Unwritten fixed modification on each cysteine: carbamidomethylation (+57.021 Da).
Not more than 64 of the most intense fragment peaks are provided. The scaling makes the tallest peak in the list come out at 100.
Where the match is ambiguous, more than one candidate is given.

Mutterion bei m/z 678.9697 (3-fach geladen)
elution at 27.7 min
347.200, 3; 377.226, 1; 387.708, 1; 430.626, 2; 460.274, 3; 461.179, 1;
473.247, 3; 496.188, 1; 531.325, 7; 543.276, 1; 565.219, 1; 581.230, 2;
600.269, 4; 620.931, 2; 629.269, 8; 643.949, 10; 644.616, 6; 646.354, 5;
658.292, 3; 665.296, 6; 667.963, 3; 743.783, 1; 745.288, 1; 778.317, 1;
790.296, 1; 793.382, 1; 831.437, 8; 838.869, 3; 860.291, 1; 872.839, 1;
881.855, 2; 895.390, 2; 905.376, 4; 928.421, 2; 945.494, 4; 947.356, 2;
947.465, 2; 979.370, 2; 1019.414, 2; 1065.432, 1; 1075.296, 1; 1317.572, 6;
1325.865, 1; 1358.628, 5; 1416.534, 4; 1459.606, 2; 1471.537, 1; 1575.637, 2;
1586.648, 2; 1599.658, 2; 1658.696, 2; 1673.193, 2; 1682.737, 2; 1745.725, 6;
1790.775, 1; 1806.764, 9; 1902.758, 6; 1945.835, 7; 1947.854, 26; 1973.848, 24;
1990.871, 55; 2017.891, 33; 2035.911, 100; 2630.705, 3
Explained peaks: 347.20: y3 | 387.71: y7++ | 473.25: y9++ | 496.19: b8++ | 531.33: y5 | 543.28: b5-H2O | 646.35: y6 | 743.78: b13-H2O++ | 831.44: y8 | 838.87: y15++ | 945.49: y9 | 1575.64: b14 | 1658.70: y15-H2O
Candidates:
1. TKETTEFTVNGQDALATR and an iron(III) ion in place of three protons (+52.911 Da), position not fixed by the fragments - 40%
Observed mass: 2033.887 Da

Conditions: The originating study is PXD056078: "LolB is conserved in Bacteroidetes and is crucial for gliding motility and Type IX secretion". Species of origin: Flavobacterium johnsoniae. Proteins were subjected to digestion with trypsin. Instrument used: timsTOF Pro.